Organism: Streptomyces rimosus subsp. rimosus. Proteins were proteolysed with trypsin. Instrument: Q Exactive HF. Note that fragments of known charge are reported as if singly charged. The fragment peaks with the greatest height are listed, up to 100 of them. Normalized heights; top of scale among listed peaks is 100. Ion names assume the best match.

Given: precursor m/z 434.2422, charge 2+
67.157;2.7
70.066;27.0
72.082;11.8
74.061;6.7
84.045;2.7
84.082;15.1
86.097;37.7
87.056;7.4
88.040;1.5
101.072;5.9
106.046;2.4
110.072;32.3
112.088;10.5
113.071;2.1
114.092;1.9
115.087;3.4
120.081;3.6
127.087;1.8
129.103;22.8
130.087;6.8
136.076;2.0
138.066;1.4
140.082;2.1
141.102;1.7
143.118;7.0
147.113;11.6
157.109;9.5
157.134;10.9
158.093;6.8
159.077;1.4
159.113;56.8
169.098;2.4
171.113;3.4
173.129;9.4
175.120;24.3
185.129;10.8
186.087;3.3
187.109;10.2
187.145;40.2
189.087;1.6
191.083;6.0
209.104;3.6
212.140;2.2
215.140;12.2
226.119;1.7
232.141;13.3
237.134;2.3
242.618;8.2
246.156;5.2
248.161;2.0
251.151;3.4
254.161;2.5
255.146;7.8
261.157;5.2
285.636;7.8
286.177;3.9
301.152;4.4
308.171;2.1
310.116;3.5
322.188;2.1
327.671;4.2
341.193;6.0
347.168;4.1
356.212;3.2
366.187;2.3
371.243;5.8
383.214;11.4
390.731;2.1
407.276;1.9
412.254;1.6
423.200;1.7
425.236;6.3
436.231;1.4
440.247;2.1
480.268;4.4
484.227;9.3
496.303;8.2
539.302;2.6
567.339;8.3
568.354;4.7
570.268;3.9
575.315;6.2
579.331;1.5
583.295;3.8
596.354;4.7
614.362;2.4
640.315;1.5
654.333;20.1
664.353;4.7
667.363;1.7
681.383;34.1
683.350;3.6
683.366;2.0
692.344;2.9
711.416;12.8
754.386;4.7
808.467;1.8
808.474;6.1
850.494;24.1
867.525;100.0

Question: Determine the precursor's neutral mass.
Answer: In daltons, 866.470, from (m/z − 1.00728) × 2.

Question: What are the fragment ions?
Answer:
175.120 → y1 +R
246.156 → y2 +A
383.214 → y3 +H
496.303 → y4 +L
567.339 → y5 +A
681.383 → y6 +N
341.193 → y6^2
390.731 → y7^2 +V
187.109 → b2 +SV
301.152 → b3 +N
157.109 → y1-H2O
158.093 → y1-NH3
366.187 → y3-NH3
664.353 → y6-NH3
169.098 → b2-H2O
159.113 → a2
425.236 → precursor-H2O^2
322.188 → int. ALH
436.231 → int. NALH
72.082 → V immonium
86.097 → L/I immonium
87.056 → N immonium
110.072 → H immonium
112.088 → R-NH3 immonium

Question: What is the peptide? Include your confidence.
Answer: SVNALHAR 0.99

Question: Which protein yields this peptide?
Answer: histidine kinase (SRIMR7_12860, A0ABY3YZW9), residues 444 to 451.

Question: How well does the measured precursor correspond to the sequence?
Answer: Calc. m/z 434.2434, error -2.8 ppm.

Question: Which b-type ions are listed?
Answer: b2 and b3.